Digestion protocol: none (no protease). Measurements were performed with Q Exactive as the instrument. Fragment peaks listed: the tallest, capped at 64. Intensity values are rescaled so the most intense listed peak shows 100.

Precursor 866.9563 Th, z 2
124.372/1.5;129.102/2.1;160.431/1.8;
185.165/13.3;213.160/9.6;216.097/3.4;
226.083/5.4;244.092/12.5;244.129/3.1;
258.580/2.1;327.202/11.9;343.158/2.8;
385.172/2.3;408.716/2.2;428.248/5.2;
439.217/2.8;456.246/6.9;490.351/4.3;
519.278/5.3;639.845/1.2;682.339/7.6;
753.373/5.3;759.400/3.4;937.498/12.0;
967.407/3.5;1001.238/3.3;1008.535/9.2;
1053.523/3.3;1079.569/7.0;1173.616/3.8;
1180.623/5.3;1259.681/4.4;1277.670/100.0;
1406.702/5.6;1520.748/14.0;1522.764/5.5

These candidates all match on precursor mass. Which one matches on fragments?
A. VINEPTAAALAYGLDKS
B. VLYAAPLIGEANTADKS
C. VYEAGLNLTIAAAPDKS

Answer: A

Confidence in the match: 0.99
Peak annotations:
| m/z | ion |
|---|---|
| 519.278 | y5 |
| 682.339 | y6 |
| 753.373 | y7 |
| 937.498 | y9 |
| 1008.535 | y10 |
| 1079.569 | y11 |
| 1180.623 | y12 |
| 1277.670 | y13 |
| 1406.702 | y14 |
| 1520.748 | y15 |
| 213.160 | b2 |
| 327.202 | b3 |
| 456.246 | b4 |
| 1259.681 | y13-H2O |
| 439.217 | b4-NH3 |
| 185.165 | a2 |
| 428.248 | a4 |
| 216.097 | int. NE-CO |
| 226.083 | int. NE-H2O |
| 244.092 | int. NE |
| 244.129 | int. DK |